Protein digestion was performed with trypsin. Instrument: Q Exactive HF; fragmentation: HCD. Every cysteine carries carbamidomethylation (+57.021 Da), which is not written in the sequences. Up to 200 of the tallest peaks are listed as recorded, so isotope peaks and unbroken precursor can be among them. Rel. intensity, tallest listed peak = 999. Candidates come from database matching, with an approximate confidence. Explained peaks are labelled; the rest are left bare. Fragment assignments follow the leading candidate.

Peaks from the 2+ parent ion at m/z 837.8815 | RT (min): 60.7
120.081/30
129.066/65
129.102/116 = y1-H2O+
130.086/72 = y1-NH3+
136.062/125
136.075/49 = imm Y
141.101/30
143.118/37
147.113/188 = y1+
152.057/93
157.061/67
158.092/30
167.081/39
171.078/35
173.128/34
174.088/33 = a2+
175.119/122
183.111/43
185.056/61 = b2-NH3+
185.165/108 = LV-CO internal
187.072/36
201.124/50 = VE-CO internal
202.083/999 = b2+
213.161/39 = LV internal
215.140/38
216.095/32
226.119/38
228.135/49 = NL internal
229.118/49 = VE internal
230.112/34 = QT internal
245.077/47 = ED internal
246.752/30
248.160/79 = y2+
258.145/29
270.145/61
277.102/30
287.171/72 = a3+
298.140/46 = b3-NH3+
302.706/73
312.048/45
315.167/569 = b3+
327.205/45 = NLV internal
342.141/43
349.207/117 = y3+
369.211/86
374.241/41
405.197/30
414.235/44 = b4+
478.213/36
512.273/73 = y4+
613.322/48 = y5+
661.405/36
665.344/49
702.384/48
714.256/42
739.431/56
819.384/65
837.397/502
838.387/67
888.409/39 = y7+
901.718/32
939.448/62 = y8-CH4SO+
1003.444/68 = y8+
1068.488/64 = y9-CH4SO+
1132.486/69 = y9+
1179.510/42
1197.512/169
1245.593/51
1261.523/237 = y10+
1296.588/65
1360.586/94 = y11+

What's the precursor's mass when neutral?
In daltons, 1673.748, from (m/z − 1.00728) × 2.

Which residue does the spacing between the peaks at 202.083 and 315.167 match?
The gap is 113.084, which matches leucine or isoleucine (L/I), residue mass 113.084.

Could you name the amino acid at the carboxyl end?
That is lysine (K).

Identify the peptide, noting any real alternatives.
{"SNLVEEDM[Oxidation]QTYTTK": "confident"}

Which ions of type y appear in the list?
y1, y2, y3, y4, y5, y7, y8, y9, y10 and y11.

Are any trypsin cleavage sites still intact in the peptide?
None present.